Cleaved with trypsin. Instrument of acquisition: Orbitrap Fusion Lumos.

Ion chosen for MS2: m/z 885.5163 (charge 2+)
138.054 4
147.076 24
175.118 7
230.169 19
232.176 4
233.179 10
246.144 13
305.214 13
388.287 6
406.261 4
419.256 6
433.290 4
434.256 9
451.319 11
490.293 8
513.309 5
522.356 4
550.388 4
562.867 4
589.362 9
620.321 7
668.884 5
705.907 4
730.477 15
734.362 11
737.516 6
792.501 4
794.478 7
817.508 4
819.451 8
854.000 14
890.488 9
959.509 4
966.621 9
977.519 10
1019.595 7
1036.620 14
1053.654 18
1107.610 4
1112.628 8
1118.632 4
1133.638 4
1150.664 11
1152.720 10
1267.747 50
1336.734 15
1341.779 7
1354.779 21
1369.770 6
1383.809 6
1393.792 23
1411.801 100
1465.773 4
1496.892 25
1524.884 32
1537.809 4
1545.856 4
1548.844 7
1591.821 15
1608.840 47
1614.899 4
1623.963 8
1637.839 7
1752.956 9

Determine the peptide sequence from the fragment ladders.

The precursor at m/z 885.5163, charge 2+, has a neutral mass of 1769.018 Da.

The b-ion series, read from the N-terminus, with a start of 1.007 (one proton):
b1 737.516: +736.509 = K(+304.21) with the terminal +304.21
b3 966.621: +229.105 = a gap that may be Q + T (this step gives no order)
b4 1053.654: +87.033 = S
b5 1152.720: +99.066 = V
b6 1267.747: +115.027 = D
b7 1354.779: +87.032 = S
b8 1411.801: +57.022 = G
b9 1524.884: +113.083 = L/I
b10 1623.963: +99.079 = V
Difference between MH+ less water and the last b ion: 128.05 = Q

Together the steps give [TMTpro]-K[TMTpro]<229.105>SVDSGLVQ, with each open stretch written as its mass. Each L may be isoleucine.

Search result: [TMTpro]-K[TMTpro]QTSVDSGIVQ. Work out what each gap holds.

229.105: QT, 229.106 by calculation
Its calculated mass is 1769.018 Da, and the precursor gives 1769.018.

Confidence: high, 99%
Fragment ions:
- y1+ +Q, 147.076
- y2+ +V, 246.144
- b1+ +[TMTpro]-K[TMTpro], 737.516
- b3+ +QT, 966.621
- b4+ +S, 1053.654
- b5+ +V, 1152.720
- b6+ +D, 1267.747
- b7+ +S, 1354.779
- b8+ +G, 1411.801
- b9+ +I, 1524.884
- b10+ +V, 1623.963
- b4-NH3+, 1036.620
- b7-H2O++, 668.884
- b8-H2O+, 1393.792
- a8+, 1383.809
- a9+, 1496.892
- cleaved tag, 305.214